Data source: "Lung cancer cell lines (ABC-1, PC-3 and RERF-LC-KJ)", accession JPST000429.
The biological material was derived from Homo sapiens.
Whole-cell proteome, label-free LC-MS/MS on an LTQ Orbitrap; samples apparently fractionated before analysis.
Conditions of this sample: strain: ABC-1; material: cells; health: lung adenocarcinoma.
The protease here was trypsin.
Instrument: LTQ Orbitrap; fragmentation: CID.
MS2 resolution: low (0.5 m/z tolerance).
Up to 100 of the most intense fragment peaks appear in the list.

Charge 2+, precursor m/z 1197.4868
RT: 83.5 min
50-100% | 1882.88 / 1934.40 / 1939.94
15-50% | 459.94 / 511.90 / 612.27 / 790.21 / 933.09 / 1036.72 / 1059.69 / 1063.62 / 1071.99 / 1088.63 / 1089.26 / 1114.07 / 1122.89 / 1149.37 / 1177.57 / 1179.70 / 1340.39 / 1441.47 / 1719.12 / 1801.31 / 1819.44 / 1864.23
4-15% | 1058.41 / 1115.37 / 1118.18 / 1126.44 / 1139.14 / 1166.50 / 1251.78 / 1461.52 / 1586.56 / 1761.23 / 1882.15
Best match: AQPYDPNFYDETYDYGGFTM
Estimated confidence: 90%
Alternative assignments: none found
PTMs: none
Error: +5.0 ppm
Bonds covered: 7 of 19
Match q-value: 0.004
Source protein: Heterogeneous nuclear ribonucleoprotein K (HNRNPK, P61978)
Neutral mass: 2392.959 Da
Termini: one end was not made by the enzyme
Labelled peaks: [(459.94, "b4"), (511.90, "y5"), (790.21, "y7"), (933.09, "b8"), (1340.39, "b11"), (1441.47, "b12"), (1461.52, "y12"), (1586.56, "b13-H2O"), (1819.44, "y15"), (1934.40, "y16")]